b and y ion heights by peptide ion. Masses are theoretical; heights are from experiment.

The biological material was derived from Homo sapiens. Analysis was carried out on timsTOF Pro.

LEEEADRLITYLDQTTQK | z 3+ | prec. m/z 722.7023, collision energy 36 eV
372.177 | 44.7 [b3]; 422.196 | 42.3 [b7++]; 477.267 | 65.1 [y4]; 501.219 | 26.0 [b4]; 720.352 | 22.3 [y6];
833.436 | 27.4 [y7]; 833.444 | 60.9 [y14++]; 843.384 | 27.0 [b7]; 897.965 | 45.6 [y15++]; 956.468 | 26.0 [b8];
962.487 | 100.0 [y16++]; 996.500 | 31.6 [y8]; 1027.008 | 5.1 [y17++]; 1069.552 | 40.0 [b9]; 1097.547 | 37.2 [y9];
1170.600 | 20.9 [b10]; 1333.663 | 16.7 [b11]

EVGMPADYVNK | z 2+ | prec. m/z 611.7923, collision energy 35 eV
261.156 | 75.2 [y2]; 286.140 | 100.0 [b3]; 417.180 | 94.7 [b4]; 523.287 | 28.3 [y4]; 638.314 | 77.0 [y5];
709.352 | 65.5 [y6]; 806.404 | 77.9 [y7]; 937.445 | 49.6 [y8]

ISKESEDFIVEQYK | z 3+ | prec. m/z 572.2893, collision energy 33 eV
310.176 | 36.7 [y2]; 438.235 | 24.2 [y3]; 458.261 | 98.3 [b4]; 567.277 | 90.0 [y4]; 666.346 | 100.0 [y5];
674.336 | 73.3 [b6]; 779.430 | 55.0 [y6]; 789.362 | 35.8 [b7]; 801.388 | 65.8 [y13++]; 926.498 | 7.5 [y7];
936.431 | 20.0 [b8]; 1041.525 | 51.7 [y8]; 1049.515 | 40.0 [b9]; 1257.600 | 37.5 [y10]

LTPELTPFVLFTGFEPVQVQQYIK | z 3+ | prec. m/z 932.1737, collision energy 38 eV
441.234 | 39.4 [b4]; 551.319 | 69.7 [y4]; 551.816 | 66.4 [y9++]; 554.318 | 48.4 [b5]; 655.366 | 100.0 [b6];
679.377 | 53.3 [y5]; 778.446 | 34.4 [y6]; 899.487 | 39.4 [b8]; 906.504 | 51.7 [y7]; 998.556 | 56.5 [b9];
1070.578 | 72.9 [y18++]; 1102.625 | 18.0 [y9]; 1111.640 | 18.8 [b10]; 1231.668 | 45.9 [y10]; 1378.737 | 39.4 [y11];
1416.777 | 45.1 [b13]

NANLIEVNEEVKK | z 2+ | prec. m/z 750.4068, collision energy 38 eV
275.208 | 75.7 [y2]; 300.130 | 92.2 [b3]; 374.276 | 58.3 [y3]; 413.214 | 85.4 [b4]; 503.319 | 93.2 [y4];
526.298 | 74.8 [b5]; 655.341 | 80.6 [b6]; 746.404 | 97.1 [y6]; 754.409 | 80.6 [b7]; 845.473 | 64.1 [y7];
974.515 | 100.0 [y8]; 1087.599 | 79.6 [y9]; 1200.683 | 39.8 [y10]

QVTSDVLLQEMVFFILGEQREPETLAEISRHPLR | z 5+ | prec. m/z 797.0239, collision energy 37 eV
385.256 | 31.7 [y3]; 439.770 | 59.3 [y7++]; 522.315 | 71.5 [y4]; 630.309 | 17.9 [b6]; 743.393 | 100.0 [b7];
824.444 | 44.7 [y14++]; 856.477 | 32.5 [b8]; 984.536 | 68.3 [b9]; 1113.579 | 32.5 [b10]

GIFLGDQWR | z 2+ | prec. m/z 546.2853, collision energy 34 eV
318.181 | 20.8 [b3]; 489.257 | 20.6 [y3]; 604.284 | 21.7 [y4]; 661.305 | 100.0 [y5]; 774.389 | 42.3 [y6];
921.458 | 32.6 [y7]

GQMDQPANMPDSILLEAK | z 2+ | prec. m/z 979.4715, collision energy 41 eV
317.128 | 87.1 [b3]; 432.155 | 54.8 [b4]; 460.277 | 47.3 [y4]; 560.213 | 66.7 [b5]; 573.361 | 51.6 [y5];
728.303 | 69.9 [b7]; 842.346 | 62.4 [b8]; 973.387 | 85.0 [b9]; 985.556 | 100.0 [y9]; 1116.597 | 55.9 [y10];
1230.640 | 69.9 [y11]; 1301.677 | 37.6 [y12]; 1398.730 | 54.8 [y13]; 1498.667 | 60.2 [b14]; 1526.788 | 50.5 [y14]

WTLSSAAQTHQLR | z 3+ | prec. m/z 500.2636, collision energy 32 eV
416.262 | 60.3 [y3]; 553.320 | 60.3 [y4]; 654.368 | 93.6 [y5]; 782.427 | 100.0 [y6]; 853.464 | 71.8 [y7];
924.501 | 78.2 [y8]; 1011.533 | 57.7 [y9]

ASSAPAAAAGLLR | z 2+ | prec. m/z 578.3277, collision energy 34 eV
458.309 | 42.7 [y4]; 600.383 | 63.5 [y6]; 671.420 | 78.1 [y7]; 742.457 | 100.0 [y8]; 839.510 | 58.3 [y9]

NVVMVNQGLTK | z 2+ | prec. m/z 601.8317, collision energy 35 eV
313.187 | 23.2 [b3]; 361.245 | 28.9 [y3]; 418.266 | 100.0 [y4]; 546.325 | 27.5 [y5]; 660.367 | 62.1 [y6];
759.436 | 23.7 [y7]; 842.419 | 34.1 [b8]; 890.476 | 53.6 [y8]; 989.545 | 72.5 [y9]; 1088.613 | 14.2 [y10]